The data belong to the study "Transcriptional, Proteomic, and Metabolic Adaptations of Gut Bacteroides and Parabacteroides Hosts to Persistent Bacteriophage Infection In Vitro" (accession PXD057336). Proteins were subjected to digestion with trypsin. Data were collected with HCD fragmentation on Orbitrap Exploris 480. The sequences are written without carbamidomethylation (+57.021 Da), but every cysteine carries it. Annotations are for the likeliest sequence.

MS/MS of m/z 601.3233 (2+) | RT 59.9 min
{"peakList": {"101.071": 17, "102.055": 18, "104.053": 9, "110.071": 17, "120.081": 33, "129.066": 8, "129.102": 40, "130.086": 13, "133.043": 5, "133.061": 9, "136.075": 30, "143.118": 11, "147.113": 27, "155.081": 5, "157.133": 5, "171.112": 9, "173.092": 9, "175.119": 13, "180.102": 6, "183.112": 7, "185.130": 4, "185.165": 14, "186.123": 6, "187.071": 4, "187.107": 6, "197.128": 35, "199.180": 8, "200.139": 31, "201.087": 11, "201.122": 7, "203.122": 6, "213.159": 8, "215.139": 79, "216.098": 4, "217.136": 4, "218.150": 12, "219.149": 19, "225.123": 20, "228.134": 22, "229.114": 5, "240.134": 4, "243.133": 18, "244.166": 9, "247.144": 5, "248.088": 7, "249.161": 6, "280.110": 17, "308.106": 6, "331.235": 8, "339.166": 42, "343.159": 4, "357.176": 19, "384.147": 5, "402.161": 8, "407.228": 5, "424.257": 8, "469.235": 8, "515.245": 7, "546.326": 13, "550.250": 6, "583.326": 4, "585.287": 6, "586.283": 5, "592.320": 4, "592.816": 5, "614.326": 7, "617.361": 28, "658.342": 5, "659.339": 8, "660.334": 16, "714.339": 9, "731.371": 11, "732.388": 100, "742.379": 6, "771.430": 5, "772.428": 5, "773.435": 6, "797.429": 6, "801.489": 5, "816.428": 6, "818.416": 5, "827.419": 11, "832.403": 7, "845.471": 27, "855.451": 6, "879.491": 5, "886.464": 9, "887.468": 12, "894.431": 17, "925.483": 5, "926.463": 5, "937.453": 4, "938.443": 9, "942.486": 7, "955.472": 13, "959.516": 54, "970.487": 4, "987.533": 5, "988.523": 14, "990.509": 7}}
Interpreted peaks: {"immonium Q": 101.071, "a1": 102.055, "y1-H2O": 129.102, "y1-NH3": 130.086, "y1": 147.113, "y2-H2O": 200.139, "y2-NH3": 201.122, "a2": 215.139, "y2": 218.150, "b2-H2O": 225.123, "b2": 243.133, "y3": 331.235, "b3-H2O": 339.166, "internal-NID": 343.159, "b3": 357.176, "internal-DASQ": 402.161, "y5": 546.326, "b5": 585.287, "precursor-H2O(2+)": 592.320, "precursor-NH3(2+)": 592.816, "y6": 617.361, "y7": 732.388, "y8": 845.471, "y9-NH3": 942.486, "y9": 959.516}
Ranking: {"EINIDASQIAK": "secure"}
Calculated monoisotopic mass: 1200.6350 Da; Residues whose order the peaks leave open: E1-I2, S7-Q8